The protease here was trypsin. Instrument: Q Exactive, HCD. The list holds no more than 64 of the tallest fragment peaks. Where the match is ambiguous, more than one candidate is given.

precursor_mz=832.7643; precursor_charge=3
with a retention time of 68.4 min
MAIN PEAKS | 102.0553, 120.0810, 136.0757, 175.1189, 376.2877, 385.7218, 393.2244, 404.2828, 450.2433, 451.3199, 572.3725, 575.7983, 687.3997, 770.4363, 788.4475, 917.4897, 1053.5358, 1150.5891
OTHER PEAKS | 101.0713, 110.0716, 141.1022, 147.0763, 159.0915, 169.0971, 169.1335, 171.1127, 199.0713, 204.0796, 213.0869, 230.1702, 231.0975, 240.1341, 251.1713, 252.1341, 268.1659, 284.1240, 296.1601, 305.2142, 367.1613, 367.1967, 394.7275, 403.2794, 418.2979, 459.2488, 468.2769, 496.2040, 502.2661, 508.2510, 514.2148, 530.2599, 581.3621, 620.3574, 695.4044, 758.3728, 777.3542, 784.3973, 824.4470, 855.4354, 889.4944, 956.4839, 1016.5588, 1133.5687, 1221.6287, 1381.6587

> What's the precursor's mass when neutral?
2495.271 Da; that is (m/z − 1.00728) times 3.

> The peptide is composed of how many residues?
20 residues in total.

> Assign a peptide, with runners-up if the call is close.
(tmtpro)-VPADTEVVC(cam)APPTAYIDFAR
Match confidence: 0.99

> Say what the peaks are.
y1 175.12, y3 393.22, y4 508.25, y6 784.40, y7 855.44, y8 956.48, y9 1053.54, y10 1150.59, y10^2+ 575.80, y11 1221.63, y12 1381.66, b1 404.28, b3 572.37, b4 687.40, b5 788.45, b6 917.49, b7 1016.56, y10-17 1133.57, b5-18 770.44, a1 376.29, a6 889.49, int(PA-28) 141.10, int(PA) 169.10, int(TE-18) 213.09, int(TE) 231.10, int(PAD) 284.12, int(PPT) 296.16, int(APPT) 367.20, int(PADTE) 514.21, int(PPTAY) 530.26, immonium E 102.06, immonium F 120.08, immonium Y 136.08, tag ion 305.21

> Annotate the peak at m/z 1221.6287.
The ion at m/z 1221.6287 is y11, corresponding to the last 11 residues (APPTAYIDFAR), charge 1+.

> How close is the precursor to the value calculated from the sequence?
Calculated m/z 832.7636 implies an error of +0.8 ppm.

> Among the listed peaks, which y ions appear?
y1, y3, y4, y6, y7, y8, y9, y10, y11 and y12.

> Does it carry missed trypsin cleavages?
No site was missed.